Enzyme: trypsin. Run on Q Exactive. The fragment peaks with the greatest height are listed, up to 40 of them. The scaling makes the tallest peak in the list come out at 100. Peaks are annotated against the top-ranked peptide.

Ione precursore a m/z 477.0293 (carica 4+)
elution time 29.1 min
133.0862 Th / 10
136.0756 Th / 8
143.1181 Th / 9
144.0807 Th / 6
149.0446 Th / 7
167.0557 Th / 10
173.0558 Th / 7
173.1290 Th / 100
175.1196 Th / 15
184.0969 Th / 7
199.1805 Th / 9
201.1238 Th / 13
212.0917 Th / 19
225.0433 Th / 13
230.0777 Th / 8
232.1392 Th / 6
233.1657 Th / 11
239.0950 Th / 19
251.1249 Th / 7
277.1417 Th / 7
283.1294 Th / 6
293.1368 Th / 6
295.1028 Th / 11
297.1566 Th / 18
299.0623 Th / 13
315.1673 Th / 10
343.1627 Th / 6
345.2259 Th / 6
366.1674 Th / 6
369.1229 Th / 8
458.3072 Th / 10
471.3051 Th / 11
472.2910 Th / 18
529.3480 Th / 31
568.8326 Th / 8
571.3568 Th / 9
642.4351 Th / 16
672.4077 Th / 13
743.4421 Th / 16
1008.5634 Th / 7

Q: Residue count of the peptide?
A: A total of 18 residues.

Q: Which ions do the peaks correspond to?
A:
internal GD: 173.0558
a_2: 173.1290
y_1: 175.1196
b_2: 201.1238
internal DN: 230.0777
y_2: 232.1392
internal LGDG: 343.1627
y_3: 345.2259
y_4: 458.3072
y_5: 529.3480
y_10++: 568.8326
y_6: 642.4351
y_9: 1008.5634

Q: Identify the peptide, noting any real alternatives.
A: SLGDGILIKDNHLALLGR
Chance of being right: 99%

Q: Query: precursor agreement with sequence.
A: Theoretical m/z = 477.0284, thus error = +2.0 ppm.